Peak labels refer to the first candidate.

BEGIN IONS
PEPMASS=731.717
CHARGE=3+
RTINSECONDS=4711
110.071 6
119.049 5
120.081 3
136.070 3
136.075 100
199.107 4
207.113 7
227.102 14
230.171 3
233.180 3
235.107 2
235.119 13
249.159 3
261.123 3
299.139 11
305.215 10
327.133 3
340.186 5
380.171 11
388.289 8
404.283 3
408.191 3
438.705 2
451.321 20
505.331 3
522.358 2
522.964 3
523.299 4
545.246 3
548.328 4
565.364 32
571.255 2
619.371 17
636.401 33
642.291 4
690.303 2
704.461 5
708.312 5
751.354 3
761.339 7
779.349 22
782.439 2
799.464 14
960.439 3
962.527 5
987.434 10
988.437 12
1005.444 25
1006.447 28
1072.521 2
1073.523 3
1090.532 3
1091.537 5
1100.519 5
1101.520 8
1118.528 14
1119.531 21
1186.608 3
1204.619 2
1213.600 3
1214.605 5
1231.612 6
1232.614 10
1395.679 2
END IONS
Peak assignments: 451.321 y1, 565.364 y2, 636.401 y3, 799.464 y4, 962.527 y5, 235.119 b2, 545.246 b4, 708.312 b5, 779.349 b6, 438.705 b7++, 1005.444 b8, 1118.528 b9, 1231.612 b10, 619.371 y3-NH3, 782.439 y4-NH3, 380.171 b3-H2O, 690.303 b5-H2O, 761.339 b6-H2O, 987.434 b8-H2O, 1100.519 b9-H2O, 1213.600 b10-H2O, 751.354 a6, 1090.532 a9, 199.107 int. PE-CO, 207.113 int. YA-CO, 227.102 int. PE, 235.107 int. YA, 261.123 int. PY, 299.139 int. YY-CO, 327.133 int. YY, 340.186 int. PEL, 408.191 int. PYF, 571.255 int. PYFY, 642.291 int. PYFYA, 110.071 imm H, 120.081 imm F, 136.075 imm Y, 305.215 tag ion, 988.437 b8-H2O 13C, 1006.447 b8 13C
Sequence: HPYFYAPELLYYANK(+304.21), very strong
Formula: C102[13C]7H150N20[15N]2O26
Explained intensity: 81%
Bond coverage: 12 of 14
From protein: Albumin (ALB, P02769)
Protein positions: 169-183
Residues the ladder does not order: H1-P2, Y3-F4

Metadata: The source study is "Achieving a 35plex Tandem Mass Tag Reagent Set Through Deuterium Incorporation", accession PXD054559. The origin of the sample is Homo sapiens. The sample: material: cells. The proteins were cleaved with trypsin. The spectra were recorded with HCD fragmentation.